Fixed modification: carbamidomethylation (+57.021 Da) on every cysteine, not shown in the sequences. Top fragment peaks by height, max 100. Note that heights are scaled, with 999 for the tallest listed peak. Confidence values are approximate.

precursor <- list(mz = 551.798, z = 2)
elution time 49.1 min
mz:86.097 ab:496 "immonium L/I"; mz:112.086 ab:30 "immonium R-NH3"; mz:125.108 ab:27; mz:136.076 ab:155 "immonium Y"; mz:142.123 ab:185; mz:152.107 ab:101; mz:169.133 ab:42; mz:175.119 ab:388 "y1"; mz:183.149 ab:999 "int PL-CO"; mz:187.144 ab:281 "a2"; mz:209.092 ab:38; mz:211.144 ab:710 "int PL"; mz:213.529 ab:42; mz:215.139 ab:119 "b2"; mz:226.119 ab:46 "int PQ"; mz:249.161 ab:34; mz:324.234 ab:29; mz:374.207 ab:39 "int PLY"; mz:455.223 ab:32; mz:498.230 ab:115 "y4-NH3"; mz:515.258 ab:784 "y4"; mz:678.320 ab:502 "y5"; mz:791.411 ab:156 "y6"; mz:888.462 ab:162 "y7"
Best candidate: LTPLYPQDR
Probability correct: 0.99
Modifications: none | Chemical formula: C50H79N13O15 | Monoisotopic mass: 1101.5819 Da | Explained intensity: 90% | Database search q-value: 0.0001 | Observed mass: 1101.581 Da

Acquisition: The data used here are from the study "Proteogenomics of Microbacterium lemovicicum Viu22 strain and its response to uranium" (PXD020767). In terms of species, the sample is from Microbacterium sp. LEw-1055. Conditions of this sample: strain: Viu22. Proteolysis was carried out with trypsin. These spectra were measured on Q Exactive HF.